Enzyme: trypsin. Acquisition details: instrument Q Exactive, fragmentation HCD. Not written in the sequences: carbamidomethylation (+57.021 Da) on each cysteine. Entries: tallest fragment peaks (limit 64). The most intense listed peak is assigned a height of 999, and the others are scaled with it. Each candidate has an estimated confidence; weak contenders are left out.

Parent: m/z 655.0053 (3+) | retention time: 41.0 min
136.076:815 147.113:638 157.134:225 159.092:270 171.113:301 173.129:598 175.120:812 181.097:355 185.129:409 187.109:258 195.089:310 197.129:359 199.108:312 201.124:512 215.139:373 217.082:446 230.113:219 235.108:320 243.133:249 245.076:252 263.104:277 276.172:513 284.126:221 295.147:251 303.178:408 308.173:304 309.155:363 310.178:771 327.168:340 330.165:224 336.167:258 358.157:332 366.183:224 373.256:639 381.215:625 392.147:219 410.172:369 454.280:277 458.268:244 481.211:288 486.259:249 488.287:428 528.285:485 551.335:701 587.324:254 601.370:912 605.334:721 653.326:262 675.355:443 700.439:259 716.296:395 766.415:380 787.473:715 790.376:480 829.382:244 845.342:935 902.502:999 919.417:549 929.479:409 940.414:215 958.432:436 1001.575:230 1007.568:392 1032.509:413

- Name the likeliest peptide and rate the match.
  FKSELPTQLEDFFAYK [0.99]

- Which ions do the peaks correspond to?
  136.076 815 imm. Y
147.113 638 y1
157.134 225 none
159.092 270 none
171.113 301 none
173.129 598 none
175.120 812 none
181.097 355 none
185.129 409 none
187.109 258 none
195.089 310 none
197.129 359 none
199.108 312 none
201.124 512 none
215.139 373 none
217.082 446 none
230.113 219 none
235.108 320 none
243.133 249 none
245.076 252 none
263.104 277 none
276.172 513 b2
284.126 221 none
295.147 251 none
303.178 408 none
308.173 304 none
309.155 363 int PTQ-H2O
310.178 771 y2
327.168 340 int PTQ
330.165 224 int SEL
336.167 258 none
358.157 332 none
366.183 224 int FFA
373.256 639 none
381.215 625 y3
392.147 219 int EDF
410.172 369 int DFF
454.280 277 none
458.268 244 none
481.211 288 int DFFA
486.259 249 none
488.287 428 none
528.285 485 y4
551.335 701 none
587.324 254 b5-H2O
601.370 912 none
605.334 721 b5
653.326 262 none
675.355 443 y5
700.439 259 none
716.296 395 none
766.415 380 none
787.473 715 none
790.376 480 y6
829.382 244 none
845.342 935 none
902.502 999 none
919.417 549 y7
929.479 409 none
940.414 215 none
958.432 436 none
1001.575 230 none
1007.568 392 none
1032.509 413 y8

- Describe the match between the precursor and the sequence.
  Theoretical m/z = 654.9998, thus error = +8.4 ppm.

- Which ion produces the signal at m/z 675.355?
  The peak at m/z 675.355 comes from y5, that is, the last 5 residues (FFAYK), charge 1+.